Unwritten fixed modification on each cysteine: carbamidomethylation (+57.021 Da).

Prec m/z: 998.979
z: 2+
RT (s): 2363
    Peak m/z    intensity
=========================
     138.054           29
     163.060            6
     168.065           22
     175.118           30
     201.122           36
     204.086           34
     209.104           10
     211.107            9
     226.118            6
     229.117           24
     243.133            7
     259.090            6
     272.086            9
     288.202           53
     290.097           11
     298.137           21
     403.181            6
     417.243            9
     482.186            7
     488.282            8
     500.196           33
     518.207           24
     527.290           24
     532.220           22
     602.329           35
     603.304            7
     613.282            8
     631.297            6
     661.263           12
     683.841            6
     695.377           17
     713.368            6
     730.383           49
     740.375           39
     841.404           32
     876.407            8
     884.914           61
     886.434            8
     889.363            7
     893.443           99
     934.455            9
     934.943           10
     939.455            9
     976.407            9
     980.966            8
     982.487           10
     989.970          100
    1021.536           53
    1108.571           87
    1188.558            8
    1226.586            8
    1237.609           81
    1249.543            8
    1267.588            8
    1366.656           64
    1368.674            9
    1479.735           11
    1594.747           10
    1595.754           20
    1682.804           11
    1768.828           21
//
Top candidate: EVSSDLEESKYQNAELR
Match confidence: very high, 99%
Modified residues: none
Elemental formula: C83H133N23O34
Share of listed intensity explained: 78%
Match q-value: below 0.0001
Neutral mass: 1995.943 Da
Fragment assignments: y1 at 175.118 | a2 at 201.122 | b2-18 at 211.107 | b2 at 229.117 | int. LE at 243.133 | int. EE at 259.090 | int. SSD-18 at 272.086 | y2 at 288.202 | int. SSD at 290.097 | b3-18 at 298.137 | b4 at 403.181 | y3 at 417.243 | y4 at 488.282 | b5-18 at 500.196 | b5 at 518.207 | y5 at 602.329 | b6-18 at 613.282 | b6 at 631.297 | y11^2+ at 683.841 | y6 at 730.383 | y12^2+ at 740.375 | y14^2+ at 841.404 | y7-17 at 876.407 | y15^2+ at 884.914 | b8 at 889.363 | y7 at 893.443 | y16^2+ at 934.455 | b9 at 976.407 | precursor-18^2+ at 989.970 | y8 at 1021.536 | y9 at 1108.571 | y10 at 1237.609 | b11-18 at 1249.543 | y11 at 1366.656 | y12 at 1479.735 | y13 at 1594.747 | y15 at 1768.828

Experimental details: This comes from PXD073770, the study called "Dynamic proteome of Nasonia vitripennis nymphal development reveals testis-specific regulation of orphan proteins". Origin (species): Nasonia vitripennis. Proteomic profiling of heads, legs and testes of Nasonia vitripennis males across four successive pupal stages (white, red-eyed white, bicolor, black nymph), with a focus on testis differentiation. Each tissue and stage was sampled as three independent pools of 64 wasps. The proteins underwent trypsin digestion. The instrument was Q Exactive HF.